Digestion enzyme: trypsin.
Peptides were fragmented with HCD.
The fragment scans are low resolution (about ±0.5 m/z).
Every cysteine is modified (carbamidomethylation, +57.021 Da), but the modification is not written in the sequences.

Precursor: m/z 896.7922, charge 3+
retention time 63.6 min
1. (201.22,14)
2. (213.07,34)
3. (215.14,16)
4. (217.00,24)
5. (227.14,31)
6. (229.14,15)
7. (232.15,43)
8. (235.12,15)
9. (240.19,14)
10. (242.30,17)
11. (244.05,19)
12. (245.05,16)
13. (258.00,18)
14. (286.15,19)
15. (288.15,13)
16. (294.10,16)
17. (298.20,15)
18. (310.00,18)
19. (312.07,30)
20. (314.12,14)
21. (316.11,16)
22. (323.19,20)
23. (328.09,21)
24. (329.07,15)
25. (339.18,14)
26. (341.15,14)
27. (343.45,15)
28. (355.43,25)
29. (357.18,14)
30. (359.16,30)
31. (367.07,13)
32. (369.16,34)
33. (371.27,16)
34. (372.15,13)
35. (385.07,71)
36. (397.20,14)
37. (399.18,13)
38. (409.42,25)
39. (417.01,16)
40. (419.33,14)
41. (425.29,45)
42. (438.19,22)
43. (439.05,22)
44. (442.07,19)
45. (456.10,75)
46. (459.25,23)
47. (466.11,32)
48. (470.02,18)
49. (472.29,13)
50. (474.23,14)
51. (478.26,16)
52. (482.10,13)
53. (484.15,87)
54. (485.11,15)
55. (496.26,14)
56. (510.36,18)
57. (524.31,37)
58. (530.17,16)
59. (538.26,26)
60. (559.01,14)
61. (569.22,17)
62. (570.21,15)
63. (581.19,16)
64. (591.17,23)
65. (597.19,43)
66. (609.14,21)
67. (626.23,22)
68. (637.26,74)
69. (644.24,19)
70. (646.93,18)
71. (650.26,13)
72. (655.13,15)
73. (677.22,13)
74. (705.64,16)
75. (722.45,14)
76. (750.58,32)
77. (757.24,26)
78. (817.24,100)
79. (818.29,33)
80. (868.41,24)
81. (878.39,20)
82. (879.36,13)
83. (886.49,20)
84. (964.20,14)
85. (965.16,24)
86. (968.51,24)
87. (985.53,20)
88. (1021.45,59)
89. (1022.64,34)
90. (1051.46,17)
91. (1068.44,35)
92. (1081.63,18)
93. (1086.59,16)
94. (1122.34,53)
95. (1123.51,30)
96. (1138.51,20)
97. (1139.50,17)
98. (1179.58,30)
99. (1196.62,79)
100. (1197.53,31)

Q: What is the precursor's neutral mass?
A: Evaluating 3 × (m/z − 1.00728) gives 2687.355 Da.

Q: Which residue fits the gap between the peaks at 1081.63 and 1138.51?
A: Gap 56.88: glycine (G), residue mass 57.02.

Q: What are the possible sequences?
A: LLQENGVDVIGISEVTGFPEIMDGR (prob. 0.99)

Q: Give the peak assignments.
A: 232.15 is y2+, 478.26 is y4+, 591.17 is y5+, 817.24 is y7+, 964.20 is y8+, 1021.45 is y9+, 1122.34 is y10+, 227.14 is b2+, 484.15 is b4+, 655.13 is b6+, 968.51 is b9+, 1081.63 is b10+, 1138.51 is b11+, 626.23 is b12++, 581.19 is b5-NH3+, 637.26 is b6-H2O+, 485.11 is b4+ M+1, 818.29 is y7+ M+1, 1022.64 is y9+ M+1, 1123.51 is y10+ M+1, 1139.50 is b11+ M+1

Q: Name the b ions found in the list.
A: b2, b4, b6, b9, b10, b11 and b12.

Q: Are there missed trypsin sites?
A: It has none.

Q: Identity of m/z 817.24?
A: The ion y7+ accounts for m/z 817.24: the last 7 residues (PEIMDGR), charge 1+.